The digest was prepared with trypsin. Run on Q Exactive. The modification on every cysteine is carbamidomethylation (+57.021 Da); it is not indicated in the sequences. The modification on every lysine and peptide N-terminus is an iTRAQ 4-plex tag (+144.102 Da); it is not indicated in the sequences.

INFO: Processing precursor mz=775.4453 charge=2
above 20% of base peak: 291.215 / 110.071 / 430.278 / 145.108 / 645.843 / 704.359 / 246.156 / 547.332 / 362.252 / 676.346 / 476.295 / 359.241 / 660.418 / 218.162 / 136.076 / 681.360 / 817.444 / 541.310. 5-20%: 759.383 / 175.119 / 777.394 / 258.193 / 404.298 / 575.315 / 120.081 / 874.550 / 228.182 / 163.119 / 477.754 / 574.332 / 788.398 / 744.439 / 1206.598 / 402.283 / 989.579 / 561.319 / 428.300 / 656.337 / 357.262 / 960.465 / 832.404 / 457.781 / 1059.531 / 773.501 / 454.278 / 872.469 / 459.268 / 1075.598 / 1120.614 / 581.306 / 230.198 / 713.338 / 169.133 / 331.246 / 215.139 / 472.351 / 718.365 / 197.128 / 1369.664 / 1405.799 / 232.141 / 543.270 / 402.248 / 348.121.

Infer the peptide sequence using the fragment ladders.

Precursor record: m/z 775.4453 | charge 2+ | neutral mass 1548.876 Da.

y-ion series, C-terminus onward, starting at 19.018 (water plus a proton):
y1 291.215: +272.197 = K(+144.10)
y2 362.252: +71.037 = A
y3 476.295: +114.043 = N
y4 547.332: +71.037 = A
y5 660.418: +113.086 = L/I
y6 773.501: +113.083 = L/I
y7 874.550: +101.049 = T
y8 989.579: +115.029 = D
y9 1120.614: +131.035 = M
Subtracting the last y ion from MH+: 429.27 = a gap (could be V + W, after taking off the terminal +144.10, in either order)

b ions read from the N-terminal end; the starting point is a proton (1.007):
b1 246.156: +245.149 = T with the terminal +144.10
b2 359.241: +113.085 = L/I
b3 430.278: +71.037 = A
b4 561.319: +131.041 = M
b5 676.346: +115.027 = D
b6 777.394: +101.048 = T

The peptide in the match is TLAMDTILANAK, at 1548.879 Da by calculation. Telling L from I takes more than these masses.

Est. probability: 99%
Explained peaks:
mz,ion
145.11,cleaved tag
197.13,int(TI-18)
215.14,int(TI)
218.16,a1
246.16,b1
291.22,y1
331.25,a2
348.12,int(MDT)
359.24,b2
362.25,y2
402.28,a3
430.28,b3
459.27,y3-17
476.30,y3
547.33,y4
561.32,b4
660.42,y5
676.35,b5
759.38,b6-18
773.50,y6
777.39,b6
872.47,b7-18
874.55,y7
989.58,y8
1120.61,y9